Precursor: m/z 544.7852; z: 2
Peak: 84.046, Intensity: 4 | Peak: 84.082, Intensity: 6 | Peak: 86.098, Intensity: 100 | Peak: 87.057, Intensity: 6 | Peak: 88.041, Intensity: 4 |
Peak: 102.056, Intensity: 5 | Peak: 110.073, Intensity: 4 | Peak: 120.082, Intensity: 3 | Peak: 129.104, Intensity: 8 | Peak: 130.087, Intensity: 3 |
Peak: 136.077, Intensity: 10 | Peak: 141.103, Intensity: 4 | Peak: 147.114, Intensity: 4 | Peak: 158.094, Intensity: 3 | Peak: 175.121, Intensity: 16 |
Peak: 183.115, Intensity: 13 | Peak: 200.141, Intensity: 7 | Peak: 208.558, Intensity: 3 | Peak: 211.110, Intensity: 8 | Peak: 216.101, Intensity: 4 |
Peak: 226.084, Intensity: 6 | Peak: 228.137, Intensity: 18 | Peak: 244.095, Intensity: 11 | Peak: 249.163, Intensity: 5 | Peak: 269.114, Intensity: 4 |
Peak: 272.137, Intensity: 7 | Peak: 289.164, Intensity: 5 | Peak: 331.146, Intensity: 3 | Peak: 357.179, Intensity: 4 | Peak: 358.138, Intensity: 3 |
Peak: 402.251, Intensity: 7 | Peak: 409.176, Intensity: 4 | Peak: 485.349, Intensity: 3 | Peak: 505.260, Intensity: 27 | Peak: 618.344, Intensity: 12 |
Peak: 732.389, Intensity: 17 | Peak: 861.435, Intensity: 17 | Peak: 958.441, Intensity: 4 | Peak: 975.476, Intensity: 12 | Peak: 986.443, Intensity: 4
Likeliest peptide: NLENKIDN[Deamidated]K
Certainty: high
Other contenders: NLEN[Deamidated]KIDNK (very low)
The doubt is over which residue is modified.
Formula: C45H77N13O18
Matched intensity: 63%
Measured neutral mass: 1087.556 Da
Order not shown by the fragments: N1-L2, K5-N8
Peak identities (top candidate):
Peak: 84.046, Intensity: 4 = E-H2O immonium | Peak: 84.082, Intensity: 6 = K-NH3 immonium | Peak: 86.098, Intensity: 100 = L/I immonium | Peak: 87.057, Intensity: 6 = a(1) | Peak: 88.041, Intensity: 4 = D immonium |
Peak: 102.056, Intensity: 5 = E immonium | Peak: 110.073, Intensity: 4 = none | Peak: 120.082, Intensity: 3 = none | Peak: 129.104, Intensity: 8 = y(1)-H2O | Peak: 130.087, Intensity: 3 = y(1)-NH3 |
Peak: 136.077, Intensity: 10 = none | Peak: 141.103, Intensity: 4 = none | Peak: 147.114, Intensity: 4 = y(1) | Peak: 158.094, Intensity: 3 = none | Peak: 175.121, Intensity: 16 = none |
Peak: 183.115, Intensity: 13 = none | Peak: 200.141, Intensity: 7 = a(2) | Peak: 208.558, Intensity: 3 = none | Peak: 211.110, Intensity: 8 = b(2)-NH3 | Peak: 216.101, Intensity: 4 = int(EN-CO) |
Peak: 226.084, Intensity: 6 = int(EN-H2O) | Peak: 228.137, Intensity: 18 = b(2) | Peak: 244.095, Intensity: 11 = int(EN) | Peak: 249.163, Intensity: 5 = none | Peak: 269.114, Intensity: 4 = none |
Peak: 272.137, Intensity: 7 = none | Peak: 289.164, Intensity: 5 = none | Peak: 331.146, Intensity: 3 = none | Peak: 357.179, Intensity: 4 = b(3) | Peak: 358.138, Intensity: 3 = none |
Peak: 402.251, Intensity: 7 = none | Peak: 409.176, Intensity: 4 = none | Peak: 485.349, Intensity: 3 = none | Peak: 505.260, Intensity: 27 = none | Peak: 618.344, Intensity: 12 = y(5) |
Peak: 732.389, Intensity: 17 = y(6) | Peak: 861.435, Intensity: 17 = y(7) | Peak: 958.441, Intensity: 4 = none | Peak: 975.476, Intensity: 12 = none | Peak: 986.443, Intensity: 4 = none

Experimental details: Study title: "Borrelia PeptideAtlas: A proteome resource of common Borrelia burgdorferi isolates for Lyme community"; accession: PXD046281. The sample material stems from Borreliella burgdorferi. Sample details: strain: B31; time: stationary phase; method: Q Exactive.